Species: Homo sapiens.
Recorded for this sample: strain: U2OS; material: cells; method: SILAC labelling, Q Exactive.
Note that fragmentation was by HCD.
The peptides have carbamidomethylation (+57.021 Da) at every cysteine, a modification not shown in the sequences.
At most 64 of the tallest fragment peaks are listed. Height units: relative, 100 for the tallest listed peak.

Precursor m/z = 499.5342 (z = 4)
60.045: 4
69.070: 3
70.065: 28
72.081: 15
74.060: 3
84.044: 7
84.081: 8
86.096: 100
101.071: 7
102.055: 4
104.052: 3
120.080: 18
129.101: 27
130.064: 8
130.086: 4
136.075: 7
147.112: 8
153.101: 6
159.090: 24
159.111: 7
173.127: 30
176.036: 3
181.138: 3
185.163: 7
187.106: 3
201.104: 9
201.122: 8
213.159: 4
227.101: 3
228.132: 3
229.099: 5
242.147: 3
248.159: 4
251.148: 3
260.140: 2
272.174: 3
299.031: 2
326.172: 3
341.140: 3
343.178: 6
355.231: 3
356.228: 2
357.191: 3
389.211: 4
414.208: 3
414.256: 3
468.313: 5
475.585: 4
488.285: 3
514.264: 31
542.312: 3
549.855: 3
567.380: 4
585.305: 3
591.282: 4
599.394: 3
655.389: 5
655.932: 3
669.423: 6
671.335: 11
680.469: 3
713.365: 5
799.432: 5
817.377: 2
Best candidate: SIIKNIWIPMKPYYTK - probable, 90%
Mods: none
Elemental formula: C97H151N21O22S
Precursor mass error: +0.7 ppm
Cleavages seen: 7 of 15
Protein: ATP synthase F(0) complex subunit j, mitochondrial (ATP5MJ, P56378)
Residues: 4-19
Taxon: Homo sapiens
Precursor neutral mass: 1994.108 Da
Order not shown by the fragments: S1-I2, I3-I6, W7-I8, P9-M10, P12-Y14
Assigned peaks: 147.11 is y(1) | 74.06 is y(1)^2+ | 248.16 is y(2) | 671.34 is y(5) | 799.43 is y(6) | 514.26 is y(8)^2+ | 343.18 is y(8)^3+ | 201.12 is b(2) | 669.42 is b(6) | 129.10 is y(1)-H2O | 130.09 is y(1)-NH3 | 60.05 is a(1) | 173.13 is a(2) | 201.10 is PM-CO internal | 228.13 is NI internal | 229.10 is PM internal | 260.14 is MK internal | 356.23 is IKN internal | 357.19 is PMK internal | 414.21 is NIW internal | 70.07 is imm P | 84.08 is imm K-NH3 | 86.10 is imm L/I | 104.05 is imm M | 136.08 is imm Y | 159.09 is imm W